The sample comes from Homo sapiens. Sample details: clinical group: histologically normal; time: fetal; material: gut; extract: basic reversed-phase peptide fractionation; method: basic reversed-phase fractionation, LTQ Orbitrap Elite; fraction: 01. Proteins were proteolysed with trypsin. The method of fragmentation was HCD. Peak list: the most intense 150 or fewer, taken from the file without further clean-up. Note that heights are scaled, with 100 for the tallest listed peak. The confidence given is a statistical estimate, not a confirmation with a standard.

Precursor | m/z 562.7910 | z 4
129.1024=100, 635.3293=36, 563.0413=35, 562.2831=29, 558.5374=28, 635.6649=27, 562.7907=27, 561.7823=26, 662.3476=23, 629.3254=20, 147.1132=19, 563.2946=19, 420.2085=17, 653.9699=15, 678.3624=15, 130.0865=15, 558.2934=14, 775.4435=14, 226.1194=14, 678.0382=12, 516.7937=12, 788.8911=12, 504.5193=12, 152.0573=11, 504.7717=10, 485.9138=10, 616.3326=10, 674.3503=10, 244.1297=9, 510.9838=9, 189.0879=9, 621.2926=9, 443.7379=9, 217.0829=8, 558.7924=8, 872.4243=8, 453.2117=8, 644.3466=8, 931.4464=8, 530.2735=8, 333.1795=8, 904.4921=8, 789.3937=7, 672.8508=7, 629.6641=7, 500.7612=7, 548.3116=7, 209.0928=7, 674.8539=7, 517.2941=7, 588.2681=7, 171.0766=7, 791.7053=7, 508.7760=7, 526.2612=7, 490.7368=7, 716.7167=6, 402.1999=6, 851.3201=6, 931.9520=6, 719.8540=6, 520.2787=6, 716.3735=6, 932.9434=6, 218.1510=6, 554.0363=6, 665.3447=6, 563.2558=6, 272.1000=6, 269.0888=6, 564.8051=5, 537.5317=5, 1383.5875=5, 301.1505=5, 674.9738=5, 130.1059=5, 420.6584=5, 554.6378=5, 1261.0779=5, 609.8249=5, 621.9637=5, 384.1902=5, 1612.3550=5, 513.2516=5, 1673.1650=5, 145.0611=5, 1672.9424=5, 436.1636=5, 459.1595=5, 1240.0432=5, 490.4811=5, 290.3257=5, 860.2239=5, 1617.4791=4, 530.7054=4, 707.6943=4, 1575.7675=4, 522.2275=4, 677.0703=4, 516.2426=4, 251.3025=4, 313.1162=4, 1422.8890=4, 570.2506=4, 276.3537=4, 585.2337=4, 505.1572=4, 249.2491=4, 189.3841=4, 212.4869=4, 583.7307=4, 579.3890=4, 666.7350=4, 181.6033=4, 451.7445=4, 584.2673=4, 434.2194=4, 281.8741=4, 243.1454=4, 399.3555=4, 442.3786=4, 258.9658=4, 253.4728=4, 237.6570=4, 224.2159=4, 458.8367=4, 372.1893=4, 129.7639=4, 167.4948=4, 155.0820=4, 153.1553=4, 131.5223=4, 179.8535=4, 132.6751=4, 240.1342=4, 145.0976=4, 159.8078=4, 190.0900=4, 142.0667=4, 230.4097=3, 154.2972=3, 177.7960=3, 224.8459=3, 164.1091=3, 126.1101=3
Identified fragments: 129.1024: y1-18, 130.0865: y1-17, 130.1059: y1-18 M+1, 147.1132: y1, 189.0879: a2, 217.0829: b2, 243.1454: int(KGG), 301.1505: int(DKG), 333.1795: y3, 372.1893: int(KGGE), 384.1902: b4-18, 402.1999: b4, 420.2085: y4, 443.7379: y8-18^2+, 508.7760: y19^4+, 516.7937: y9^2+, 517.2941: y9^2+ M+1, 537.5317: y20^4+, 548.3116: y5, 558.2934: p-18^4+, 558.5374: p-17^4+, 558.7924: p-17^4+ M+1, 570.2506: b6-18, 588.2681: b6, 609.8249: y11^2+, 616.3326: y17^3+, 635.3293: y18^3+, 635.6649: y18^3+ M+1, 644.3466: y6-18, 662.3476: y6, 665.3447: y12-18^2+, 672.8508: b13^2+, 674.3503: y12^2+, 674.8539: y12^2+ M+1, 678.0382: y19^3+, 716.3735: y20^3+, 775.4435: y7, 904.4921: y8
Hits:
  TDKGGEKGKEADKEINKSGEK (prob. 0.99)
Mods: none
Formula: C92H158N28O37
Calculated mass: 2247.1343 Da
Mass error: +0.3 ppm
Share of listed intensity explained: 41%
Neutral mass: 2247.135 Da
Order taken from the database: G5-E6, K7-K9, A11-D12, G19-E20